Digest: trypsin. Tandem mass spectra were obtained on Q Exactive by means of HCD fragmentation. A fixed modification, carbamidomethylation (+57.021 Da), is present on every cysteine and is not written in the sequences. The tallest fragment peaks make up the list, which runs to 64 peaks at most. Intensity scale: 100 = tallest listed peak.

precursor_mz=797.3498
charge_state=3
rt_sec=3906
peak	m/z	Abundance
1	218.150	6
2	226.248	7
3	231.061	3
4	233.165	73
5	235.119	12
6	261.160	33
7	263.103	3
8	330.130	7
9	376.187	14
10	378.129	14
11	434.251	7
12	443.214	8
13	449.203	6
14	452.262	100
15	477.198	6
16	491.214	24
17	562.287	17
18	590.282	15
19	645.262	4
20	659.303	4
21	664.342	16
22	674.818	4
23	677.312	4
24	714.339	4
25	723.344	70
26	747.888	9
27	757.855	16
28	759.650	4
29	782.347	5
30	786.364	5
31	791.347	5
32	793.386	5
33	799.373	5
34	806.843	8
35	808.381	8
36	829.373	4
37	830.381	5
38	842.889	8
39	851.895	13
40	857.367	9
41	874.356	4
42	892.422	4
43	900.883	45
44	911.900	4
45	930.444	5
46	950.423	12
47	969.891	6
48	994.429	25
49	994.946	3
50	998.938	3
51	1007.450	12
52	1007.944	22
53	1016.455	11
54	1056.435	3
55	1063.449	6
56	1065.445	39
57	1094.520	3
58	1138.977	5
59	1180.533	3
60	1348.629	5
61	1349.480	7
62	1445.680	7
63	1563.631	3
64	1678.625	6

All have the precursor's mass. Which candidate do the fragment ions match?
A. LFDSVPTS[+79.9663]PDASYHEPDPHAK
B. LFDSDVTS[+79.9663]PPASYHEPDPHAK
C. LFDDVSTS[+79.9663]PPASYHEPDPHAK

C

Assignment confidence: very strong, 99%
Marked peaks: y4 = 452.262 | a2 = 233.165 | y13^2 = 723.344 | y16^2 = 900.883 | y19^2 = 1065.445 | b2 = 261.160 | b4 = 491.214 | a5 = 562.287 | y14-H3PO4^2 = 757.855 | y6 = 664.342 | b5 = 590.282 | int(FDD) = 378.129 | b3 = 376.187 | y16-H3PO4^2 = 851.895 | y17^2 = 950.423 | int(PH) = 235.119 | y19-H3PO4^2 = 1016.455 | y15^2 = 857.367 | y15-H3PO4^2 = 808.381 | y14^2 = 806.843 | int(DDV) = 330.130 | y13 = 1445.680 | y4-H2O = 434.251 | b17^2 = 969.891 | int(FDDV) = 477.198 | y2 = 218.150 | y20^2 = 1138.977 | y8 = 930.444 | y12 = 1348.629 | y7 = 793.386 | p-H2O^3 = 791.347 | b6-H2O = 659.303 | y13-H2O^2 = 714.339 | b6 = 677.312 | y12^2 = 674.818 | y20^3 = 759.650 | int(FD) = 263.103 | int(DD) = 231.061 | y10 = 1180.533 | y19-H2O^2 = 1056.435